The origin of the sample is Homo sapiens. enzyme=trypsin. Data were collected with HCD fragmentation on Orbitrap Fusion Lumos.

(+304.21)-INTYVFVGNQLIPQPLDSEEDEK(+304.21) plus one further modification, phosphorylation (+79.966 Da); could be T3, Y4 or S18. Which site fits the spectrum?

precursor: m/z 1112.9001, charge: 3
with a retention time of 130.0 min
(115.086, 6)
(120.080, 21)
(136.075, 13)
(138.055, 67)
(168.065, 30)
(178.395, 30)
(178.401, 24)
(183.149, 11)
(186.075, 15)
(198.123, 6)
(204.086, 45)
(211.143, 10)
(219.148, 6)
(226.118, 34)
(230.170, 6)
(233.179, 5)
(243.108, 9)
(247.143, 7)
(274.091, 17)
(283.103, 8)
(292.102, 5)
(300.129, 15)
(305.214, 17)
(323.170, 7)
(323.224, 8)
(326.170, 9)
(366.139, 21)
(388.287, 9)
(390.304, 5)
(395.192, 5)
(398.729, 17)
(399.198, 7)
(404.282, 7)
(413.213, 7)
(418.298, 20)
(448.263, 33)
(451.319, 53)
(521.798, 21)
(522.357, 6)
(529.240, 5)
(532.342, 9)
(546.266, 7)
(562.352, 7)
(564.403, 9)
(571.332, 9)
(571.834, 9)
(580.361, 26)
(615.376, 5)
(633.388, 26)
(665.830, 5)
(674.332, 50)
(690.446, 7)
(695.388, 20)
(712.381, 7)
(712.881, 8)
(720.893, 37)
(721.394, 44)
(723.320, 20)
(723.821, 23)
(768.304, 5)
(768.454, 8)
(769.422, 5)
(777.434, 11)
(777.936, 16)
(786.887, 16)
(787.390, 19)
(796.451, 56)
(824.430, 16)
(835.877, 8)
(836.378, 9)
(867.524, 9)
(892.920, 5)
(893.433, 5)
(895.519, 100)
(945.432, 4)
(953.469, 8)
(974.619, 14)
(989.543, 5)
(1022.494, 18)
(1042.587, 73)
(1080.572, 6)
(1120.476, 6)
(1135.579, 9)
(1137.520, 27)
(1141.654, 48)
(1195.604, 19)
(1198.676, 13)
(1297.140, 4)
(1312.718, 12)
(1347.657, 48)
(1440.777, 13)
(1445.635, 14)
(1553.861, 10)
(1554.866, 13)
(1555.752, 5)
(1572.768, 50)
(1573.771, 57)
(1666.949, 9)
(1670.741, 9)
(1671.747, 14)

Site: S18. Peptide: (+304.21)-INTYVFVGNQLIPQPLDS(+79.97)EEDEK(+304.21). The assignment to S18 agrees with b(4) at 796.451, b(5) at 895.519 and b(6) at 1042.587, while the assignment to Y4 does not. The observation of b(4) at 796.451, b(5) at 895.519 and b(6) at 1042.587 is consistent with S18 and inconsistent with T3.

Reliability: near certain
Annotation:
m/z 120.080: imm. F
m/z 136.075: imm. Y
m/z 183.149: int IP-28
m/z 198.123: int PQ-28
m/z 211.143: int IP
m/z 219.148: int VF-28
m/z 226.118: int PQ
m/z 243.108: int NQ
m/z 247.143: int VF
m/z 300.129: int GNQ
m/z 305.214: whole tag
m/z 323.170: int PQP
m/z 326.170: int PLD
m/z 390.304: a(1)
m/z 399.198: int VGNQ
m/z 413.213: int GNQL
m/z 418.298: b(1)
m/z 451.319: y(1)
m/z 532.342: b(2)
m/z 562.352: y(2)-18
m/z 580.361: y(2)
m/z 615.376: b(3)-18
m/z 633.388: b(3)
m/z 674.332: y(9)-98^2+
m/z 695.388: y(3)
m/z 723.320: y(9)^2+
m/z 723.821: y(9)^2+ 13C
m/z 768.454: a(4)
m/z 786.887: y(11)-98^2+
m/z 787.390: y(11)-98^2+ 13C
m/z 796.451: b(4)
m/z 824.430: y(4)
m/z 835.877: y(11)^2+
m/z 836.378: y(11)^2+ 13C
m/z 867.524: a(5)
m/z 895.519: b(5)
m/z 953.469: y(5)
m/z 1022.494: y(6)-98
m/z 1042.587: b(6)
m/z 1120.476: y(6)
m/z 1137.520: y(7)-98
m/z 1141.654: b(7)
m/z 1198.676: b(8)
m/z 1312.718: b(9)
m/z 1347.657: y(9)-98
m/z 1440.777: b(10)
m/z 1445.635: y(9)
m/z 1553.861: b(11)
m/z 1554.866: b(11) 13C
m/z 1572.768: y(11)-98
m/z 1573.771: y(11)-98 13C
m/z 1666.949: b(12)
m/z 1670.741: y(11)
m/z 1671.747: y(11) 13C